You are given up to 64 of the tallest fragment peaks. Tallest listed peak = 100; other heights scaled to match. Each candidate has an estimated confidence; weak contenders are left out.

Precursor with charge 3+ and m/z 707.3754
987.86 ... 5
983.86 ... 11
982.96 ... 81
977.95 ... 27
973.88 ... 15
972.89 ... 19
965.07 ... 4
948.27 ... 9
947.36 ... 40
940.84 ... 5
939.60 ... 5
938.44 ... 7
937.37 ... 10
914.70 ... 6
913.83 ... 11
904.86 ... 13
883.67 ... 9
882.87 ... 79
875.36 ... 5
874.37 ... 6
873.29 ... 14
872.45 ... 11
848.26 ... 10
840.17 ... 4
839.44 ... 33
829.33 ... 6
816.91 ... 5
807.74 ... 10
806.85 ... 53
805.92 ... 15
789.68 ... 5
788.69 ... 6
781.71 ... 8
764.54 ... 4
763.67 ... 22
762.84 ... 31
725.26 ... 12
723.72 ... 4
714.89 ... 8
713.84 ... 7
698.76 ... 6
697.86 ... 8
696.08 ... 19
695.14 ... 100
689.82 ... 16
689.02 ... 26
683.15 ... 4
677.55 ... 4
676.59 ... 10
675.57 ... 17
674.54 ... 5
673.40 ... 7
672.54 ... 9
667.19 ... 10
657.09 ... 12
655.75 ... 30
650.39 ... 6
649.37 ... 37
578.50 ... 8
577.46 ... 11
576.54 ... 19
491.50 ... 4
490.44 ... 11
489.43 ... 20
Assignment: GVAESDIPAVEELIVSTLQK + a sodium ion in place of a proton (+21.982 Da) (site open)
Conf.: highly likely, 90%
Peaks accounted for:
987.86 ... 5 = n/a
983.86 ... 11 = n/a
982.96 ... 81 = y18(2+)
977.95 ... 27 = n/a
973.88 ... 15 = n/a
972.89 ... 19 = n/a
965.07 ... 4 = n/a
948.27 ... 9 = n/a
947.36 ... 40 = y17(2+)
940.84 ... 5 = n/a
939.60 ... 5 = n/a
938.44 ... 7 = n/a
937.37 ... 10 = n/a
914.70 ... 6 = n/a
913.83 ... 11 = n/a
904.86 ... 13 = n/a
883.67 ... 9 = n/a
882.87 ... 79 = y16(2+)
875.36 ... 5 = n/a
874.37 ... 6 = n/a
873.29 ... 14 = n/a
872.45 ... 11 = n/a
848.26 ... 10 = n/a
840.17 ... 4 = n/a
839.44 ... 33 = y15(2+)
829.33 ... 6 = n/a
816.91 ... 5 = n/a
807.74 ... 10 = n/a
806.85 ... 53 = n/a
805.92 ... 15 = n/a
789.68 ... 5 = n/a
788.69 ... 6 = y7
781.71 ... 8 = y14(2+)
764.54 ... 4 = n/a
763.67 ... 22 = n/a
762.84 ... 31 = n/a
725.26 ... 12 = y13(2+)
723.72 ... 4 = n/a
714.89 ... 8 = n/a
713.84 ... 7 = n/a
698.76 ... 6 = n/a
697.86 ... 8 = n/a
696.08 ... 19 = n/a
695.14 ... 100 = n/a
689.82 ... 16 = n/a
689.02 ... 26 = n/a
683.15 ... 4 = n/a
677.55 ... 4 = n/a
676.59 ... 10 = n/a
675.57 ... 17 = y6
674.54 ... 5 = n/a
673.40 ... 7 = n/a
672.54 ... 9 = b7
667.19 ... 10 = b13(2+)
657.09 ... 12 = n/a
655.75 ... 30 = n/a
650.39 ... 6 = n/a
649.37 ... 37 = n/a
578.50 ... 8 = n/a
577.46 ... 11 = n/a
576.54 ... 19 = y5
491.50 ... 4 = n/a
490.44 ... 11 = n/a
489.43 ... 20 = y4

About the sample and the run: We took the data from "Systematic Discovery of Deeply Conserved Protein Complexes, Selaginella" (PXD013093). The material is from Selaginella moellendorffii. Sample details: run type: fraction series; material: green tissue; extract: native protein extract, size exclusion chromatography; fraction: SEC fraction 23. Proteolytic enzyme: trypsin. Instrument = Orbitrap Fusion Lumos. Fragment masses are of low resolution, good to about 0.5 m/z.